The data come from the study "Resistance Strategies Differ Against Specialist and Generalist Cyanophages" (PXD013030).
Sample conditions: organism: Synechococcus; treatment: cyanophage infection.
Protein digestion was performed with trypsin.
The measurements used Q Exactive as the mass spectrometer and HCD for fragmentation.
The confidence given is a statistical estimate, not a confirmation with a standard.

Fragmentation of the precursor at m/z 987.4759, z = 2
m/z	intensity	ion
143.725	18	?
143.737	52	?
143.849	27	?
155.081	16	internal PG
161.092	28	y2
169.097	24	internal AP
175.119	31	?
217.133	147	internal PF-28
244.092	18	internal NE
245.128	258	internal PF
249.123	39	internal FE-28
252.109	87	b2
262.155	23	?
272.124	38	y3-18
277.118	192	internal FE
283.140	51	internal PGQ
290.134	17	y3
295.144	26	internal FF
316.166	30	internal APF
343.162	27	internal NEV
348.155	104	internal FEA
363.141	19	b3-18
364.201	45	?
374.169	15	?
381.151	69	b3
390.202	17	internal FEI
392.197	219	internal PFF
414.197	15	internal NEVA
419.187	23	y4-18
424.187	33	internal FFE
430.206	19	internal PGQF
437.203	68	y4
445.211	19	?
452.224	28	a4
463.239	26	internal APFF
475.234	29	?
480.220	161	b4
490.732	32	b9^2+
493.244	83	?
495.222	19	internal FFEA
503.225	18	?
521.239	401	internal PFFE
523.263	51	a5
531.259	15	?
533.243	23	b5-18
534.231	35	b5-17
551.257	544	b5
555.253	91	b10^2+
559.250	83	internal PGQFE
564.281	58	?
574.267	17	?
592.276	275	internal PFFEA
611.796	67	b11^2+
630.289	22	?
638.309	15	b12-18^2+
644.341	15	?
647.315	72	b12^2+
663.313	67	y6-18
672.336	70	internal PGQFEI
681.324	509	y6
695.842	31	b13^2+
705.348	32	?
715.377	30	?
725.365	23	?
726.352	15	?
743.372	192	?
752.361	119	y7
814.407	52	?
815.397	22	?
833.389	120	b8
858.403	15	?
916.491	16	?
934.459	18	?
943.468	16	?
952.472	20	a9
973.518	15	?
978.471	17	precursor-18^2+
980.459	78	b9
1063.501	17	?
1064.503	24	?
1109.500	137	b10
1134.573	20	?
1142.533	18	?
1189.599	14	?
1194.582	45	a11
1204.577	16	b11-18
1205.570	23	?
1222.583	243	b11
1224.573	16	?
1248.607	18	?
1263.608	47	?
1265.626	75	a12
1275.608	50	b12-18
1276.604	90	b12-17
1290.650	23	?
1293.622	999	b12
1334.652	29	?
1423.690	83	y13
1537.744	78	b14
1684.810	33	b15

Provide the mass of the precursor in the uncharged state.
(m/z − 1.00728) × 2 = 1972.937 Da.

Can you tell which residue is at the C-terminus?
Alanine, written A.

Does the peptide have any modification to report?
The answer is no.

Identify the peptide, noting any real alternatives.
HNEVAPGQFEIAPFFEAA, 99%

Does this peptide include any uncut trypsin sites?
No.